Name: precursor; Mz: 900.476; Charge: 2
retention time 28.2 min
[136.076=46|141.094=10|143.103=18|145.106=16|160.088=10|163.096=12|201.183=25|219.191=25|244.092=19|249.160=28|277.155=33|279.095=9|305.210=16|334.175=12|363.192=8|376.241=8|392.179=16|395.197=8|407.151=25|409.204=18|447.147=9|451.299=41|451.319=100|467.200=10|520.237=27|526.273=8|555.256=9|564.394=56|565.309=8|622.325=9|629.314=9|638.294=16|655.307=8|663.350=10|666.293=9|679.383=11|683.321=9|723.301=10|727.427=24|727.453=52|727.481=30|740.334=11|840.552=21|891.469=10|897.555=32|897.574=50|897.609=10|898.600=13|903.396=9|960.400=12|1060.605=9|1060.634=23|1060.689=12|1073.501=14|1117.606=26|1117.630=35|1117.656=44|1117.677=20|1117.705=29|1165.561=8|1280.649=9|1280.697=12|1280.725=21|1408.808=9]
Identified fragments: [(451.32, "y1 +K[+304.2054]"), (564.39, "y2 +I"), (727.45, "y3 +Y"), (840.55, "y4 +I"), (897.57, "y5 +G"), (1060.63, "y6 +Y"), (1117.66, "y7 +G"), (1280.73, "y8 +Y"), (277.16, "b2 +LY"), (392.18, "b3 +D"), (520.24, "b4 +Q"), (740.33, "b6 +YG"), (903.40, "b7 +Y"), (960.40, "b8 +G"), (1073.50, "b9 +I"), (723.30, "b6-17"), (249.16, "a2"), (891.47, "p-18^2+"), (244.09, "int(DQ)"), (279.10, "int(YD)"), (334.18, "int(YGI)"), (136.08, "Imm-Y"), (305.21, "intact tag")]
Putative peptide: LYDQYGYGIYIK[+304.2054], 0.99
Mods: an iTRAQ 8-plex tag on K12
Molecular formula: C80[13C]7H126N17[15N]O23
Explained intensity: 50%
Bonds covered: 10 of 11
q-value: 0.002
Measured neutral mass: 1798.937 Da
Order not shown by the fragments: L1-Y2

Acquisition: Organism(s): Arachis hypogaea. The sample: run type: fraction series; material: shell; extract: high-pH reversed-phase peptide fraction; itraq channels: mixed treatment conditions. For digestion, trypsin was used. The data come from TripleTOF 5600.